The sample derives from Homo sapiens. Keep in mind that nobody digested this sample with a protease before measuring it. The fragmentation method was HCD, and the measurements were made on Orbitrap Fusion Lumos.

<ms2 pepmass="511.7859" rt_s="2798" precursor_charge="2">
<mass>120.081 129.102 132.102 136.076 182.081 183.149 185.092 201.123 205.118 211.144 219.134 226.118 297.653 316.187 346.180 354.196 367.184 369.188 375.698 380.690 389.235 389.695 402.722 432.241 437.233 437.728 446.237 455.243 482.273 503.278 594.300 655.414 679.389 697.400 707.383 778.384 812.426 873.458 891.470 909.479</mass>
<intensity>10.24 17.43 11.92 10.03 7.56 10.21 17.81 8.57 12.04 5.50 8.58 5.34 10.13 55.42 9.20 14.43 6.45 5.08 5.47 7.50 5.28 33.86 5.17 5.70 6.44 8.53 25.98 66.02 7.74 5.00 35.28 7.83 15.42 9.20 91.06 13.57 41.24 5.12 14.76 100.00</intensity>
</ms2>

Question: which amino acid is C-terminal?
Leucine or isoleucine, i.e. L/I.

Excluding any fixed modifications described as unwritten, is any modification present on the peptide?
No modification to report.

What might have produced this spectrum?
1. LPDRPQPSL - almost certain, 99%

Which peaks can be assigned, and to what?
- 132.10: y1
- 219.13: y2
- 316.19: y3
- 697.40: y6
- 812.43: y7
- 909.48: y8
- 455.24: y8^2
- 211.14: b2
- 482.27: b4
- 707.38: b6
- 354.20: b6^2
- 402.72: b7^2
- 891.47: b8
- 446.24: b8^2
- 201.12: y2-H2O
- 679.39: y6-H2O
- 873.46: b8-H2O
- 437.23: b8-H2O^2
- 437.73: b8-NH3^2
- 183.15: a2
- 185.09: internal-PS
- 226.12: internal-PQ
- 369.19: internal-PDR
- 594.30: internal-PDRPQ

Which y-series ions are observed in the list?
y1, y2, y3, y6, y7 and y8.